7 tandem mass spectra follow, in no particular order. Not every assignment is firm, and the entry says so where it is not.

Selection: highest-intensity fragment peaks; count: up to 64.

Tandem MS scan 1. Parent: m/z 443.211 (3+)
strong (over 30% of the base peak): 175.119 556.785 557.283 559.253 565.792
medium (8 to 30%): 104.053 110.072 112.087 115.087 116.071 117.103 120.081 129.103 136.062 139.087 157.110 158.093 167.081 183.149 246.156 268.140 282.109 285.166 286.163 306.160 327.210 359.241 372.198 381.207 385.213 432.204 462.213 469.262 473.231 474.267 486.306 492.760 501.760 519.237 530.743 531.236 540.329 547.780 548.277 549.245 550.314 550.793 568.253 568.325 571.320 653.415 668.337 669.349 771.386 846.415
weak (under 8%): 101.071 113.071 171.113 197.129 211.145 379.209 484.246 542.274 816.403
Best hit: VQRPSLSS(ph)SMR
P(correct): 0.55
Not ruled out: VQRPSLSSS(ph)MR [0.35]; VQRPSLS(ph)SSMR [0.05]
Peak labels under the best match:
| m/z | ion |
|---|---|
| 175.119 | y1 |
| 565.792 | y10-H3PO4^2+ |
| 549.245 | y5-H3PO4 |
| 158.093 | y1-NH3 |
| 112.087 | imm. R-NH3 |
| 306.160 | y2 |
| 462.213 | y4-H3PO4 |
| 846.415 | y8-H3PO4 |
| 568.325 | b5 |
| 501.760 | y9-H3PO4^2+ |
| 568.253 | b10-H2O^2+ |
| 540.329 | a5 |
| 157.110 | y1-H2O |
| 104.053 | imm. M |
| 550.314 | b5-H2O |
| 385.213 | internal PSLS |
| 101.071 | imm. Q |

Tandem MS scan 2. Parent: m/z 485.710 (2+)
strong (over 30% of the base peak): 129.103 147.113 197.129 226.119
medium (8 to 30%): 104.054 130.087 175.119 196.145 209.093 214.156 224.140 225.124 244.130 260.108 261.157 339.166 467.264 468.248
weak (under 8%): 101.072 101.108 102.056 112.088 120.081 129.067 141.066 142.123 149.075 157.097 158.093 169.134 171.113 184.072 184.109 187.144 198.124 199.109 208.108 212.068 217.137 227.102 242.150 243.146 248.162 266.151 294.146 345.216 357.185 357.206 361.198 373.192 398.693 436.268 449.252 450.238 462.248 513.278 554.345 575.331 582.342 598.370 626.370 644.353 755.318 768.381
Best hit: no confident match

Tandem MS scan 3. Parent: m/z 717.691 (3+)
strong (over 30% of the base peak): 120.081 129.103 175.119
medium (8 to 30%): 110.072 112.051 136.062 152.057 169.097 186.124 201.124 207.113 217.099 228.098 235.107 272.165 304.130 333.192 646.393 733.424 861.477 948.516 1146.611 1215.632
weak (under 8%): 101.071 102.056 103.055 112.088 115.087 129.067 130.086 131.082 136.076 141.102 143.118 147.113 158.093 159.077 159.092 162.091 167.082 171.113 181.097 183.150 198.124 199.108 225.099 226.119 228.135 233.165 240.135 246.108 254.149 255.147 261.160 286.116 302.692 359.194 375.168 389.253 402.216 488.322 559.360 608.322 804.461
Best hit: FSSALFGKS(ph)PTSGASSAVTIR
P(correct): 0.95
Cleavages seen: 11 of 20
Peak labels:
| m/z | ion |
|---|---|
| 120.081 | imm. F |
| 175.119 | y1 |
| 186.124 | y3-H2O^2+ |
| 207.113 | a2 |
| 733.424 | y7 |
| 1146.611 | y12 |
| 1215.632 | y13-H3PO4 |
| 304.130 | b3-H2O |
| 861.477 | y9 |
| 646.393 | y6 |
| 948.516 | y10 |
| 235.107 | b2 |
| 228.098 | internal SSA-H2O |
| 201.124 | internal VT |
| 333.192 | internal FGK |
| 272.165 | internal SAL |
| 217.099 | b2-H2O |
| 101.071 | internal GA-CO |
| 375.168 | b4-H2O |
| 171.113 | internal AV |
| 559.360 | y5 |
| 158.093 | y1-NH3 |
| 159.077 | internal SA |
| 804.461 | y8 |
| 246.108 | internal SSA |
| 608.322 | y13-H3PO4^2+ |
| 233.165 | internal LF-CO |
| 389.253 | y3 |
| 488.322 | y4 |
| 254.149 | internal SAL-H2O |
| 199.108 | internal PT |
| 129.067 | internal GA |
| 143.118 | internal AV-CO |
| 112.088 | imm. R-NH3 |
| 181.097 | internal PT-H2O |
| 359.194 | internal SSAL |
| 261.160 | internal LF |
| 131.082 | internal SA-CO |

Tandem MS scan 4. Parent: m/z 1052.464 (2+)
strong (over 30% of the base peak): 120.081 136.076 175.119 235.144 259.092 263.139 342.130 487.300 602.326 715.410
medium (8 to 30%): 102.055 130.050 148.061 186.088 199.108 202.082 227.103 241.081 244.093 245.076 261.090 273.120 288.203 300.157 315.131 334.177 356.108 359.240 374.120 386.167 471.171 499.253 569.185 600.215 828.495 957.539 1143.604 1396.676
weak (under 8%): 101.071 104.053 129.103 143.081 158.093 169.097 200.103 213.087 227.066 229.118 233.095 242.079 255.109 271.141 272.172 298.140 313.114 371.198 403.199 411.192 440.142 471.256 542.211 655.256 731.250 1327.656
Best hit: YVANSGSS(ph)DGEEIIDGAALR
P(correct): 0.70
Not ruled out: YVANSGS(ph)SDGEEIIDGAALR [0.15]; YVANS(ph)GSSDGEEIIDGAALR [0.10]
Peak labels under the best match:
| m/z | ion |
|---|---|
| 487.300 | y5 |
| 235.144 | a2 |
| 136.076 | imm. Y |
| 263.139 | b2 |
| 602.326 | y6 |
| 715.410 | y7 |
| 175.119 | y1 |
| 259.092 | internal EE |
| 828.495 | y8 |
| 359.240 | y3 |
| 1143.604 | y11 |
| 241.081 | internal EE-H2O |
| 244.093 | internal DGA |
| 957.539 | y9 |
| 102.055 | imm. E |
| 186.088 | internal AN |
| 202.082 | internal NS |
| 334.177 | b3 |
| 315.131 | internal DGAA |
| 288.203 | y2 |
| 273.120 | internal ANS |
| 158.093 | y1-NH3 |
| 229.118 | internal ID |
| 255.109 | internal ANS-H2O |
| 200.103 | internal GAA |
| 1327.656 | y13-H3PO4 |
| 143.081 | internal AA |

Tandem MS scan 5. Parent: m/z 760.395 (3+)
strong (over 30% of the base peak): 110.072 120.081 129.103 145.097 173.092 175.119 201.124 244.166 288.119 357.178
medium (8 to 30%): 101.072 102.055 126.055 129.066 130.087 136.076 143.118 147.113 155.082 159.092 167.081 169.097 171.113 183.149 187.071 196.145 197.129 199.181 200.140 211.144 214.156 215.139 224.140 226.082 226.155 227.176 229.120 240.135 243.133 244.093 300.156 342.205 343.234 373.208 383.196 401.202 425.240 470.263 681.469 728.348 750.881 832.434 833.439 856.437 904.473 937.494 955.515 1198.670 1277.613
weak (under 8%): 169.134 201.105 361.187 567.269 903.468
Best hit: not identified

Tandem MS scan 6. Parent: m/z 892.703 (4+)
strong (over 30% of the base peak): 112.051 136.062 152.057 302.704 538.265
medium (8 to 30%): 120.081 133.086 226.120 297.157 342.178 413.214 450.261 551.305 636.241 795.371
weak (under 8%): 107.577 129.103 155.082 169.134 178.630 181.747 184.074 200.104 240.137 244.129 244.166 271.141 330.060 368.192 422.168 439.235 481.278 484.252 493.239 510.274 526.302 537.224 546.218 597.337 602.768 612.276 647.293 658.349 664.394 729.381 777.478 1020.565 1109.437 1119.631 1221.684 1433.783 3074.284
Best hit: no peptide assigned

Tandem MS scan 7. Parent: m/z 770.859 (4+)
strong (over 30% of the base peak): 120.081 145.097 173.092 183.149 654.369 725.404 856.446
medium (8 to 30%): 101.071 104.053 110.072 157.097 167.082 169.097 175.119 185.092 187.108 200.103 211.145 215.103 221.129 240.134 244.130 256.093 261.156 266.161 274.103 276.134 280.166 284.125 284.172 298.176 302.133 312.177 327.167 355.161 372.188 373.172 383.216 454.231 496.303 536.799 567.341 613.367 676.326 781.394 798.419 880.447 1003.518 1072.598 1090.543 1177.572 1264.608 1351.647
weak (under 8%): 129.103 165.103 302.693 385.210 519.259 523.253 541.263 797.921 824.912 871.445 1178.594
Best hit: TAAQFSVS(ph)PSTFQSPISSSSFMASALAHR
P(correct): 0.70
Not ruled out: TAAQFSVSPS(ph)TFQSPISSSSFMASALAHR [0.10]; TAAQFS(ph)VSPSTFQSPISSSSFMASALAHR [0.10]; TAAQFSVSPST(ph)FQSPISSSSFMASALAHR [0.05]
Peak labels under the best match:
| m/z | ion |
|---|---|
| 120.081 | imm. F |
| 173.092 | b2 |
| 183.149 | internal PI-CO |
| 725.404 | y7 |
| 145.097 | a2 |
| 654.369 | y6 |
| 856.446 | y8 |
| 355.161 | b4-NH3 |
| 175.119 | y1 |
| 284.172 | y5^2+ |
| 1351.647 | y13 |
| 101.071 | imm. Q |
| 200.103 | internal AQ |
| 383.216 | y3 |
| 110.072 | imm. H |
| 298.176 | internal SPI |
| 1003.518 | y9 |
| 1090.543 | y10 |
| 211.145 | internal PI |
| 276.134 | internal QF |
| 312.177 | y2 |
| 244.130 | b3 |
| 496.303 | y4 |
| 567.341 | y5 |
| 185.092 | internal PS |
| 781.394 | y15^2+ |
| 280.166 | internal SPI-H2O |
| 676.326 | y13^2+ |
| 187.108 | internal SV |
| 372.188 | b4 |
| 1177.572 | y11 |
| 1264.608 | y12 |
| 157.097 | internal PS-CO |
| 167.082 | internal PS-H2O |
| 104.053 | imm. M |
| 169.097 | internal SV-H2O |
| 871.445 | b9-H3PO4 |
| 1178.594 | y11 iso1 |
| 385.210 | internal SPIS |
| 519.259 | b5 |
| 824.912 | y16^2+ |

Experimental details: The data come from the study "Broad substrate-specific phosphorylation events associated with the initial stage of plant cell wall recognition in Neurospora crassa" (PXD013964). Source species: Neurospora crassa. What were the spectra measured on? Q Exactive.